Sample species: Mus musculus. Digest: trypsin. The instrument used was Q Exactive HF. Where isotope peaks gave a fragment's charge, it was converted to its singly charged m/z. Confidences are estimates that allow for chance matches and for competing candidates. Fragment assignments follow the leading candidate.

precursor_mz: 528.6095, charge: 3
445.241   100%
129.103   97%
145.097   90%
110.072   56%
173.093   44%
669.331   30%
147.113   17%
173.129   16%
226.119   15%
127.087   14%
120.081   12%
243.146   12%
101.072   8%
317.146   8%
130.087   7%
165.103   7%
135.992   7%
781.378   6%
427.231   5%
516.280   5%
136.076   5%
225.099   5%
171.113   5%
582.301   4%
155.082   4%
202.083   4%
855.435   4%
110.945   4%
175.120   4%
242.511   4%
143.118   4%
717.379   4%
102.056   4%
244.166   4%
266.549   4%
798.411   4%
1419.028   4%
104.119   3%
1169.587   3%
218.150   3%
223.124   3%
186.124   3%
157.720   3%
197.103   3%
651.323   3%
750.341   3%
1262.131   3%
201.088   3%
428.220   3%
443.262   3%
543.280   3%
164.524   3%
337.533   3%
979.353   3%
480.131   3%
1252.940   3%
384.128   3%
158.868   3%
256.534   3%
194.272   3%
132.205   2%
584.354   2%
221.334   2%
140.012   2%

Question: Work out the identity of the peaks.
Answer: imm(H) 110.07; y1-H2O 129.10; y1-NH3 130.09; a2 145.10; y1 147.11; b2-H2O 155.08; b2 173.09; y2-H2O 186.12; internal SH-CO 197.10; internal NS 202.08; y5²⁺ 223.12; internal SH 225.10; internal NK 243.15; y5-H2O 427.23; y9²⁺ 428.22; internal NKTV 443.26; y5 445.24; b5 516.28; y6 582.30; y7-H2O 651.32; y7 669.33; b8-H2O 798.41; y9 855.44; y12 1169.59

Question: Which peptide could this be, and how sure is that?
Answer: TANKTVNSVSHPGSGK
Estimated confidence: 0.99